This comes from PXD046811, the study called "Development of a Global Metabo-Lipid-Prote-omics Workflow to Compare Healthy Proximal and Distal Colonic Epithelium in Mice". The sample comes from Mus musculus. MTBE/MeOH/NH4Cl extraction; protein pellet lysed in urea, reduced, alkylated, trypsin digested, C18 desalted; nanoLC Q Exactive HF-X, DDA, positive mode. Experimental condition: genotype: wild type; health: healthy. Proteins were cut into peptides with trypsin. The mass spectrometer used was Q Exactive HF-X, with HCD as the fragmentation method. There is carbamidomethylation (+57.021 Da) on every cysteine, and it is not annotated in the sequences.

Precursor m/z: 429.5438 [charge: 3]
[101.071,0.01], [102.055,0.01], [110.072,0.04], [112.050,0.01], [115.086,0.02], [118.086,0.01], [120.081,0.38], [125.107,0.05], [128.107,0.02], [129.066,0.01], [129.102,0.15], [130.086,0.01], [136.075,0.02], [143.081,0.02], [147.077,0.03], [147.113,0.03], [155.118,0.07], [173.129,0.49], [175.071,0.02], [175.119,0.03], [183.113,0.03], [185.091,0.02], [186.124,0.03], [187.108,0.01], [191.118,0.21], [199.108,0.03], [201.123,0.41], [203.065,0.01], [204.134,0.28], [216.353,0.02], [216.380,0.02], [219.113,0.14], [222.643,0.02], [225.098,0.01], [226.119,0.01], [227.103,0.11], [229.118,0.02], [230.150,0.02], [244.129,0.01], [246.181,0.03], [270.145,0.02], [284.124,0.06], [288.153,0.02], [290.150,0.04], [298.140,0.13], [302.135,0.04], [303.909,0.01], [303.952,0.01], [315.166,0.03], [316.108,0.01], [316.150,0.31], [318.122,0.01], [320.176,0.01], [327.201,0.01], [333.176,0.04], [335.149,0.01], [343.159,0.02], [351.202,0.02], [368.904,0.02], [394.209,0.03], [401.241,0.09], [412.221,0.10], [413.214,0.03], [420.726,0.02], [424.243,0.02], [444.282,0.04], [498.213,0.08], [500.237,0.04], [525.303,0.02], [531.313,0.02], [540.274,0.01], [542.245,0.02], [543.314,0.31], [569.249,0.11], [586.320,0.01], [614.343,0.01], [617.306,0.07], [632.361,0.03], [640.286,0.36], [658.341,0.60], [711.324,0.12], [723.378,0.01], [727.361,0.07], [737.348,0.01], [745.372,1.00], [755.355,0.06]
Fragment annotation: 175.119 [y1], 617.306 [y5], 500.237 [y9++], 175.071 [b2], 288.153 [b3], 270.145 [b3-H2O], 147.077 [a2], 110.072 [immonium H]
Proposed sequence: SSLSASHPMVDR
Certainty: toss-up, 60%
Measured neutral mass: 1285.610 Da
Further peaks fit a co-eluting peptide: LSDIPEGK [z=2] - 147.113 [y1], 201.123 [b2], 204.134 [y2], 316.150 [b3], 333.176 [y3], 543.314 [y5], 658.341 [y6], 745.372 [y7]